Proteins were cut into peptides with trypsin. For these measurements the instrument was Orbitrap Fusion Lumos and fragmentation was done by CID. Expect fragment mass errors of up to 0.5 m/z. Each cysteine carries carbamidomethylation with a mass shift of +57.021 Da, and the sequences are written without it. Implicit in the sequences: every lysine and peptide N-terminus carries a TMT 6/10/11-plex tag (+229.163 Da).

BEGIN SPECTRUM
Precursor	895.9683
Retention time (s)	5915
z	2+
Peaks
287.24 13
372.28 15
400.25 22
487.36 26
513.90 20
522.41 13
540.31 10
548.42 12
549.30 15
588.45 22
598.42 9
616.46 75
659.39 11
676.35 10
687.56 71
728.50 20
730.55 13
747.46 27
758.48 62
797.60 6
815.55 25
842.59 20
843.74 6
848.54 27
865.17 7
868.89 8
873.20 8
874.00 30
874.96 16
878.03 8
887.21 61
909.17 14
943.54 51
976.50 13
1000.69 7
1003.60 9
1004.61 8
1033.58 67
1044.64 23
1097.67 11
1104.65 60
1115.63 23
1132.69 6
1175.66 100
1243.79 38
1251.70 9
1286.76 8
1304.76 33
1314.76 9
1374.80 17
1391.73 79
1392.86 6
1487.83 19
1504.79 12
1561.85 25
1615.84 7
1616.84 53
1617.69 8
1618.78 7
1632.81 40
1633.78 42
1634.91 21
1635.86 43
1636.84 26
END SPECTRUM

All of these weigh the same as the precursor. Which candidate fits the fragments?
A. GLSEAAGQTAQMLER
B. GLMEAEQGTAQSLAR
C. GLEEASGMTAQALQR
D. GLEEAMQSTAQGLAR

The answer is A, GLSEAAGQTAQMLER. Matched ions (b and y): 26 for A, 5 for B, 9 for C and 5 for D.

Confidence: confident, 99%
Annotated peaks: y11 (1175.66); y13 (1391.73); b4 (616.46); b5 (687.56); y9 (1033.58); b6 (758.48); precursor-H2O++ (887.21); y10 (1104.65); b14 (1616.84); b8 (943.54); b11 (1243.79); y12 (1304.76); y7 (848.54); y6 (747.46); b3 (487.36); b7 (815.55); b10 (1115.63); b9 (1044.64); b2 or y3-NH3 (400.25); a4 or y11++ (588.45); b13 (1487.83); b12 (1374.80); a2 (372.28); b1 (287.24); y8 (976.50); a6 (730.55); y14 (1504.79); y4 (548.42); y5-NH3 or a5 (659.39); b10-H2O (1097.67); y5 (676.35); b4-H2O (598.42); b14 isotope (1617.69); y12-H2O (1286.76); b7-H2O (797.60); y13 isotope (1392.86)